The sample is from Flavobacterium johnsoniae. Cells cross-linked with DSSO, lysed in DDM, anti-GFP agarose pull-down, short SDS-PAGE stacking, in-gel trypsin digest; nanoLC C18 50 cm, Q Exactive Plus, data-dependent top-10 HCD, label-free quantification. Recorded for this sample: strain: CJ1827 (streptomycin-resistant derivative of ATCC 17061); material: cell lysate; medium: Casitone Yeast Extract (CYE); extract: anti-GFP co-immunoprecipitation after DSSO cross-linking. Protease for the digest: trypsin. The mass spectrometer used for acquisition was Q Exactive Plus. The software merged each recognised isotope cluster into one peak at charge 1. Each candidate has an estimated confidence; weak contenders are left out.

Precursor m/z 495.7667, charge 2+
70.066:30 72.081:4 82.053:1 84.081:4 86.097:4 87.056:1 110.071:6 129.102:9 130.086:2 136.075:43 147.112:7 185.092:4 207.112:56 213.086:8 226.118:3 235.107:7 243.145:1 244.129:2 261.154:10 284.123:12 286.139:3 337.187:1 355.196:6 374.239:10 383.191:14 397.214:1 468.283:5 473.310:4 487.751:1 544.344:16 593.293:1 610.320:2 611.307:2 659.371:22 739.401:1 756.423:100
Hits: {"AYPDAVLNK": "very high"}
PTMs: none; Elemental formula: C45H71N11O14; Precursor mass error: +0.7 ppm; Explained intensity: 93%; Observed mass: 989.519 Da; Residues the ladder does not order: A1-Y2
Marked peaks:
756.423,y7
207.112,a2
136.075,immonium Y
70.066,immonium P
659.371,y6
544.344,y5
383.191,int(PDAV)
284.123,int(PDA)
261.154,y2
374.239,y3
129.102,y1-H2O
213.086,int(PD)
235.107,b2
147.112,y1
185.092,int(PD-CO)
86.097,immonium L/I
473.310,y4
72.081,immonium V
84.081,immonium K-NH3
286.139,int(DAV)
130.086,y1-NH3
244.129,y2-NH3
610.320,int(PDAVLN)
739.401,y7-NH3
87.056,immonium N
243.145,y2-H2O